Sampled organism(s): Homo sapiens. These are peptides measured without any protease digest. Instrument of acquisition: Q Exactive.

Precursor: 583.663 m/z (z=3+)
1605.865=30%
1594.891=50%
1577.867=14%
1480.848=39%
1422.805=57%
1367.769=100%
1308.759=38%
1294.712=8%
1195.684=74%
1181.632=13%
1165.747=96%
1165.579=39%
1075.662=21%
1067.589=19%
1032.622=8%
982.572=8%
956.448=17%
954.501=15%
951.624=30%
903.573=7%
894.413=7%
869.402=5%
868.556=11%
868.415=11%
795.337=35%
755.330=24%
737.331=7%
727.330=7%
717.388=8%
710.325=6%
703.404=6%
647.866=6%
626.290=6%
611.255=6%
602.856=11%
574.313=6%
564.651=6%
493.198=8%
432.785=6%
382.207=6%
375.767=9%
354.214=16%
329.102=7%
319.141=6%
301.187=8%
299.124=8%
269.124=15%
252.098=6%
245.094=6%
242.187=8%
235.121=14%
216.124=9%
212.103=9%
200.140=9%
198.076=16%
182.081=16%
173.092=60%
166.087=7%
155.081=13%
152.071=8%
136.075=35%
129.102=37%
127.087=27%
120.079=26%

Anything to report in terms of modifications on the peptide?
Negative.

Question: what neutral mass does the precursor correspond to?
1747.967 Da, from (m/z − 1.00728) × 3.

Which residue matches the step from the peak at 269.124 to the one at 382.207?
The peaks are 113.083 apart, matching leucine or isoleucine (L/I) with residue mass 113.084.

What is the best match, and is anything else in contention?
{"GPNIYELRTYKLKPG": "very strong, 99%"}

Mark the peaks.
127.09 [a_2] | 136.08 [immonium Y] | 155.08 [b_2] | 173.09 [y_2] | 252.10 [b_3-NH3] | 269.12 [b_3] | 301.19 [y_3] | 354.21 [a_4] | 382.21 [b_4] | 564.65 [y_14^3+] | 602.86 [y_10^2+] | 1075.66 [y_9] | 1367.77 [y_11] | 1480.85 [y_12] | 1577.87 [y_13-NH3] | 1594.89 [y_13]